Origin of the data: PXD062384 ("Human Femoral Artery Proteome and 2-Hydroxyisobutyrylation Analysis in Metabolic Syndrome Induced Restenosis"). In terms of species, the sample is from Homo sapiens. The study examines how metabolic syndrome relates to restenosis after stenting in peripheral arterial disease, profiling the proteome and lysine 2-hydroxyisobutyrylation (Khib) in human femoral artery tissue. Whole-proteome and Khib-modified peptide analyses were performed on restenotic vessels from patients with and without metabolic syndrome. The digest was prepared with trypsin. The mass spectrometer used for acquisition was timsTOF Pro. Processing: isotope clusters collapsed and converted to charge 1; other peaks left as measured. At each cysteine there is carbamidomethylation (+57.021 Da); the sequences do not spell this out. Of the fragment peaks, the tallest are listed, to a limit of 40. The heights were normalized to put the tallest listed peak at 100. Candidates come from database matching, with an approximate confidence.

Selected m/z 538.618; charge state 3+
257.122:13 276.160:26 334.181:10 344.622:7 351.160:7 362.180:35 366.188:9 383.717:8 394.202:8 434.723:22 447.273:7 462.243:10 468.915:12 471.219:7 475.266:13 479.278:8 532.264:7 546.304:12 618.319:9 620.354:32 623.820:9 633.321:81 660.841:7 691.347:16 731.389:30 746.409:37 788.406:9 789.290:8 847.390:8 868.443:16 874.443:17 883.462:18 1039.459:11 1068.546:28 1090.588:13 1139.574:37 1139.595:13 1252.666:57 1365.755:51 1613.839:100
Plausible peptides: {"[Gln->pyro-Glu]-QHIIAGQHILEDTR": 0.99}
Modified residues: cyclisation to pyroglutamate on the N-terminus; Elemental formula: C70H112N22O22; Monoisotopic mass: 1612.8322 Da; Share of listed intensity explained: 67%; Bonds covered: 7 of 13; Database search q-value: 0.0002; From protein: Stabilin-1 (STAB1, Q9NY15); Residues: 423-436; Neutral mass: 1612.832 Da
Explained peaks: y5 at 633.321, y6 at 746.409, y7 at 883.462, y9 at 1068.546, y10 at 1139.574, y11 at 1252.666, y12 at 1365.755, b3 at 362.180, b4 at 475.266, b5 at 546.304, b7 at 731.389, b8 at 868.443, b8^2 at 434.723, y11-17^2 at 618.319, b12-18^2 at 660.841, a4 at 447.273, prec at 1613.839